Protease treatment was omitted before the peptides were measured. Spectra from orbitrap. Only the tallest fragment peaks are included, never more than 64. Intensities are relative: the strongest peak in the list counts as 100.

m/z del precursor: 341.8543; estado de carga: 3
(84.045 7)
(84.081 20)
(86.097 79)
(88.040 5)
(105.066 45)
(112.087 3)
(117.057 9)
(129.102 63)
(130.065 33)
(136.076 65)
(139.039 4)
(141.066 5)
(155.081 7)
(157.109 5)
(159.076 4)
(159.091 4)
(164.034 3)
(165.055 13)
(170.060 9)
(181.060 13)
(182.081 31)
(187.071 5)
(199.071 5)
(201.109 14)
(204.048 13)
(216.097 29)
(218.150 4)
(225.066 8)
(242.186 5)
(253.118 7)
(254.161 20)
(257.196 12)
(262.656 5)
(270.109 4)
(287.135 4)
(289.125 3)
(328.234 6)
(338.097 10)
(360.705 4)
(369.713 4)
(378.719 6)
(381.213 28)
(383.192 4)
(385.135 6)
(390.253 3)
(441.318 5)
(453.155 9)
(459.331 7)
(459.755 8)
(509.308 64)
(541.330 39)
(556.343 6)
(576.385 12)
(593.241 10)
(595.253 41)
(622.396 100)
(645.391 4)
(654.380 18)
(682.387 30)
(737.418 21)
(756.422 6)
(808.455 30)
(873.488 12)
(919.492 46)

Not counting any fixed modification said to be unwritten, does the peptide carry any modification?
Nope.

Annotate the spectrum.
Q-NH3 immonium at 84.045; K-NH3 immonium at 84.081; L/I immonium at 86.097; D immonium at 88.040; Y immonium at 136.076; AD-CO internal at 159.076; y1 at 182.081; AD internal at 187.071; b2-NH3 at 199.071; b2 at 216.097; IK internal at 242.186; y2 at 253.118; KK internal at 257.196; b3-NH3 at 270.109; b3 at 287.135; KKA internal at 328.234; y3 at 381.213; b4-NH3 at 385.135; IKKA internal at 441.318; y8-H2O^2 at 459.755; y4 at 509.308; y5 at 622.396; y6 at 737.418; y7 at 808.455; y8-NH3 at 919.492

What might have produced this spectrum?
SQADIKKAY (high)

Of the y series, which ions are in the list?
y1, y2, y3, y4, y5, y6 and y7.

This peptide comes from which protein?
DnaJ homolog subfamily C member 16 (DNAJC16, Q9Y2G8), residues 41 to 49.